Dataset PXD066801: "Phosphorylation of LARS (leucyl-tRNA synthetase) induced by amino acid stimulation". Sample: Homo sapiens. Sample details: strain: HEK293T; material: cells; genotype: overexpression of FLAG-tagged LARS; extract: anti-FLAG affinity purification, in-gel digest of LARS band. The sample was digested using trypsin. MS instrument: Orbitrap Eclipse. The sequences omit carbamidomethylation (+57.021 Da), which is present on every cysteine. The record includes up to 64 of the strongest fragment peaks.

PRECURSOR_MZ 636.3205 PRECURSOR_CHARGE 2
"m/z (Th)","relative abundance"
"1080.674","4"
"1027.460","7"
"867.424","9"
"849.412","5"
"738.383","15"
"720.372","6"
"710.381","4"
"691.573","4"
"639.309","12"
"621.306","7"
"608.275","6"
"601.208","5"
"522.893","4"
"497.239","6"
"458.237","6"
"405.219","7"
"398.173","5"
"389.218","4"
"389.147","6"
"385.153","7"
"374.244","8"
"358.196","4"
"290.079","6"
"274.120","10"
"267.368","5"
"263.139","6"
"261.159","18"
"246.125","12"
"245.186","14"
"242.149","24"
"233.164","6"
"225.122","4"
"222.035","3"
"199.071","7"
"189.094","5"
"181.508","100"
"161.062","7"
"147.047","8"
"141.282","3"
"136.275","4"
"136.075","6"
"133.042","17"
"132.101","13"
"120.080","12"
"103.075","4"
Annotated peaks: y1 +L 132.10, y2 +L 245.19, y3 +C 405.22, b2 +LQ 242.15, b3 +F 389.22, b5 +SY 639.31, b6 +V 738.38, b7 +E 867.42, b8 +C 1027.46, b2-NH3 225.12, b4-H2O 458.24, b5-H2O 621.31, b6-H2O 720.37, b7-H2O 849.41, internal-VEC 389.15, internal-FSY 398.17, internal-FSYV 497.24, immonium F 120.08, immonium C(cam) 133.04, immonium Y 136.08
Sequence: LQFSYVECLL (99%)
Cleavages seen: 7 of 9; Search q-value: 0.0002; Organism: Homo sapiens; Residues the ladder does not order: L1-Q2, S4-Y5